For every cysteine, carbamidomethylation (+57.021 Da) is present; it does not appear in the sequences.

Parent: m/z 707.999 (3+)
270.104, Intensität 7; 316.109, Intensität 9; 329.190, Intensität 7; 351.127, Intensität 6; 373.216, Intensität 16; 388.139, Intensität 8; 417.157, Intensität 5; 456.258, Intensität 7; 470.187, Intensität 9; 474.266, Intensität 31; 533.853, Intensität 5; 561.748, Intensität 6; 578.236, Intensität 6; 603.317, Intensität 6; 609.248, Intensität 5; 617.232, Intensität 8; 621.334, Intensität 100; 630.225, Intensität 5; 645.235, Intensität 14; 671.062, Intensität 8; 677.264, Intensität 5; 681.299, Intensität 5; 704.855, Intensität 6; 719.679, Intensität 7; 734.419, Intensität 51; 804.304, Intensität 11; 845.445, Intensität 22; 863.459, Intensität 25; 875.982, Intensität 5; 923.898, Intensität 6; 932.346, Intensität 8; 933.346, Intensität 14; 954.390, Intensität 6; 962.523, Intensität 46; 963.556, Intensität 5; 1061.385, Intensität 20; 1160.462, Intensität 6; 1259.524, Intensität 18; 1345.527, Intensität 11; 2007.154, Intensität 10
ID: DTAEAEGEEEVVELFTTPR
Match confidence: 0.99
PTMs: none
Calculated mass: 2120.9750 Da
Backbone bonds with an ion: 10 of 18
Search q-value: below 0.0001
Measured neutral mass: 2120.975 Da
Identified fragments: 373.216 = y3, 474.266 = y4, 621.334 = y5, 734.419 = y6, 863.459 = y7, 962.523 = y8, 417.157 = b4, 617.232 = b6, 932.346 = b9, 1061.385 = b10, 1160.462 = b11, 1259.524 = b12, 456.258 = y4-H2O, 603.317 = y5-H2O, 845.445 = y7-H2O, 270.104 = b3-H2O, 470.187 = b5-H2O

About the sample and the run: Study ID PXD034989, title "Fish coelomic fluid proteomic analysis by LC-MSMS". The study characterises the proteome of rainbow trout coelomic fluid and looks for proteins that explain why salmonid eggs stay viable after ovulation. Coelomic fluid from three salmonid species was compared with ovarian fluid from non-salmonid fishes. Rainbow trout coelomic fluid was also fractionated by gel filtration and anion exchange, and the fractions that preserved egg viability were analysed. Protease for the digest: trypsin. The instrument in this experiment was timsTOF Pro.